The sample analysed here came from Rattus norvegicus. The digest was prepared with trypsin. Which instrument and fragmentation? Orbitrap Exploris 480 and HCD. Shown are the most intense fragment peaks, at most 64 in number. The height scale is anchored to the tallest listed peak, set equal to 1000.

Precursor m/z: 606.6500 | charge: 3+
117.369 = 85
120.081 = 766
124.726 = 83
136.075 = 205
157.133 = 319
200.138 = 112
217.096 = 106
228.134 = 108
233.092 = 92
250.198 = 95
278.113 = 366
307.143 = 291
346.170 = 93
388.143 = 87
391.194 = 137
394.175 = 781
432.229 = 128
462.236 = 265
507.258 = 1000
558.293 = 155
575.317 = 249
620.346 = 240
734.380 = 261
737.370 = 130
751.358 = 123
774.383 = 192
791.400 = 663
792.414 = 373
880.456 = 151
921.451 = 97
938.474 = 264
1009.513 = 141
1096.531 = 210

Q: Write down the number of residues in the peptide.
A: Residues: 16.

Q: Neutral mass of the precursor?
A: A neutral mass of 1816.928 Da follows from (m/z − 1.00728) × 3.

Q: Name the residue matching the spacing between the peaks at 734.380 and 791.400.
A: The interval measures 57.020 and matches glycine (G), residue mass 57.021.

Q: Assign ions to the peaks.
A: imm. F (120.081), imm. Y (136.075), a2 (157.133), internal NI-CO (200.138), internal NI (228.134), internal YN (278.113), y2 (307.143), internal LYN (391.194), y3 (394.175), b4 (462.236), y4 (507.258), b5-NH3 (558.293), b5 (575.317), y5 (620.346), y6 (734.380), y7-NH3 (774.383), y7 (791.400), b8 (880.456), y8-NH3 (921.451), y8 (938.474), y9 (1009.513)

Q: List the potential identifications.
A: ALYNIFSAFGNILSC[+57.0215]K
Assignment confidence: highly likely

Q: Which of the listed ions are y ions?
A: y2, y3, y4, y5, y6, y7, y8 and y9.

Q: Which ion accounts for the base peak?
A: m/z 507.258 is due to y4, that is, the last 4 residues (LSCK), charge 1+.

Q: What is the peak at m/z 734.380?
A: The signal at m/z 734.380 corresponds to y6, namely the last 6 residues (NILSCK), charge 1+.

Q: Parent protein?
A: Poly(A) binding protein, cytoplasmic 1-like 2A (Pabpc1l2b, A0A8I5ZSJ2), residues 431 to 446.